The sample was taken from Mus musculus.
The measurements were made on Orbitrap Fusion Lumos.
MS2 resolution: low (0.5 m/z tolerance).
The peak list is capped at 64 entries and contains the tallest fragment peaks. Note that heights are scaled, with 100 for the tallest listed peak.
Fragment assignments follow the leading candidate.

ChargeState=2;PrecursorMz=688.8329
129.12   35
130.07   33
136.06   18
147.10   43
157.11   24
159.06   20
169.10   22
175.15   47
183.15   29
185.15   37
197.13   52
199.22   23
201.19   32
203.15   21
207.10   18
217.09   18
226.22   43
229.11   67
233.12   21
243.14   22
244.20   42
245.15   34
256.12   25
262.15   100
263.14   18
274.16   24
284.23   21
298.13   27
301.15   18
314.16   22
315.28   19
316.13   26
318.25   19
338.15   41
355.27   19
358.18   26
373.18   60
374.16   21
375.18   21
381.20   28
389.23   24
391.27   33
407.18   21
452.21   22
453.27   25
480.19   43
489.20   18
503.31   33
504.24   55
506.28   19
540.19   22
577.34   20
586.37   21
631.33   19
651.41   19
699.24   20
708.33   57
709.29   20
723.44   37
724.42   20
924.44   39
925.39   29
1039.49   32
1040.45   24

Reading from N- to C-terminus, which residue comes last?
The residue is lysine (K).

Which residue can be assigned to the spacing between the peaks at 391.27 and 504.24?
The gap amounts to 112.97; the matching residue is leucine or isoleucine (L/I) at residue mass 113.08.

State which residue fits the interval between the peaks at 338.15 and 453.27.
Peak-to-peak difference 115.12; matches aspartate (D), residue mass 115.03.

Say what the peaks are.
y1 147.10; y2 262.15; y3 391.27; y4 504.24; y5 651.41; y6 708.33; y8 924.44; y9 1039.49; b3 338.15; b4 453.27; b5 540.19; y1-H2O 129.12; b2-H2O 207.10; a2 197.13; y8 iso1 925.39; y9 iso1 1040.45

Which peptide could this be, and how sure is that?
1. [-17.0265]-QLLDSEGFLEDK - 0.99

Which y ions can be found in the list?
y1, y2, y3, y4, y5, y6, y8 and y9.